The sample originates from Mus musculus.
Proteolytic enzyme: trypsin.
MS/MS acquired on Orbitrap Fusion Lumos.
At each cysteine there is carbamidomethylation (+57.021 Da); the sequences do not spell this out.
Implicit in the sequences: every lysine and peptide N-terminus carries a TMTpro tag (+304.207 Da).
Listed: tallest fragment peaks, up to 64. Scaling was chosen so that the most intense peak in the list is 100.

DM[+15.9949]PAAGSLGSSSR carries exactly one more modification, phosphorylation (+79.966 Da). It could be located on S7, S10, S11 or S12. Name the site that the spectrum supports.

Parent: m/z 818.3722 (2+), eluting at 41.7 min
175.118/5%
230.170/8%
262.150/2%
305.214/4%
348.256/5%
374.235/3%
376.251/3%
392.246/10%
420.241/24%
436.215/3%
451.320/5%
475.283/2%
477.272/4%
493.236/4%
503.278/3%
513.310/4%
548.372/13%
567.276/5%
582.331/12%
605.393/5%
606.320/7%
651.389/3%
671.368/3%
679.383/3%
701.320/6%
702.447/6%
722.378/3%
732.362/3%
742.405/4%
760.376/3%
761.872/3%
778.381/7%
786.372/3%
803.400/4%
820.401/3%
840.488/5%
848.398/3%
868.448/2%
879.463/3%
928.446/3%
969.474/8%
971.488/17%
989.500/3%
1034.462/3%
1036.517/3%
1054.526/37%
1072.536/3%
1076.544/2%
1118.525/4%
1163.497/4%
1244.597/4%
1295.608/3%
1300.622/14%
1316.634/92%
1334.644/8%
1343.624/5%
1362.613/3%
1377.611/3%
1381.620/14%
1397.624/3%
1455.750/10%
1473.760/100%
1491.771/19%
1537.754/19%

The observation of y4+ at 436.215, y5+ at 493.236 and y6+ at 606.320 is consistent with S7 and inconsistent with S10. A modification at S7 accounts for y4+ at 436.215, y5+ at 493.236 and y6+ at 606.320, whereas one at S11 does not. The assignment to S7 agrees with y4+ at 436.215, y5+ at 493.236 and y6+ at 606.320, while the assignment to S12 does not. DM[+15.9949]PAAGS[+79.9663]LGSSSR, modified at S7.

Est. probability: 99%
Fragment assignments: y1+ 175.12, y2+ 262.15, cleaved tag 305.21, a1+ 392.25, b1+ 420.24, y4+ 436.22, y5+ 493.24, b2-CH4SO+ 503.28, b2+ 567.28, y6+ 606.32, b4-CH4SO+ 671.37, y8-H3PO4+ 732.36, b5-CH4SO+ 742.41, precursor-CH4SO++ 786.37, y9-H3PO4+ 803.40, y11-H3PO4+ 971.49, y12-H3PO4+ 1118.53, b12-CH4SO+ 1397.62